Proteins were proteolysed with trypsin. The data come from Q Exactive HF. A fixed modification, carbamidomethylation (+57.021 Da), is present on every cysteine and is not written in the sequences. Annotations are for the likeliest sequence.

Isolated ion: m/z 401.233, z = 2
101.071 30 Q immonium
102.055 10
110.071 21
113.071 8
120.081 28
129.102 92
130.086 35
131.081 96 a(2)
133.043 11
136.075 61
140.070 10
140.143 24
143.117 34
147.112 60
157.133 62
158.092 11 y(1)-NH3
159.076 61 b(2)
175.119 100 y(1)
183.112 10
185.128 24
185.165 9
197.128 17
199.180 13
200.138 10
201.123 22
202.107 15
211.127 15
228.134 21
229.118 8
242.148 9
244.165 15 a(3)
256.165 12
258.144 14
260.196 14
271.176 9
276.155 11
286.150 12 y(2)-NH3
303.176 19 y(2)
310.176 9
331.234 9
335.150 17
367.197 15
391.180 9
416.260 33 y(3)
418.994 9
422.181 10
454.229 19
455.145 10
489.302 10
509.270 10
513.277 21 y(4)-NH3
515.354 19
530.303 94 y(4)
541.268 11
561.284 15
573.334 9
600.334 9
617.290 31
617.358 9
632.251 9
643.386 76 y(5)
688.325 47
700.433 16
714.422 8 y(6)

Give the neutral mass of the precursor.
800.451 Da, from (m/z − 1.00728) × 2.

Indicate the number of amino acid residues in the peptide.
Its length is 7 residues.

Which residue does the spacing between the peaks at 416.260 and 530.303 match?
The gap is 114.043, which matches asparagine (N), residue mass 114.043.

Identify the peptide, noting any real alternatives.
1. SALNIQR | secure, 99%

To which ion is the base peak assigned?
The peak at m/z 175.119 is the ion y(1), which here means the last residue (R), charge 1+.

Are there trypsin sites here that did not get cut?
No site was missed.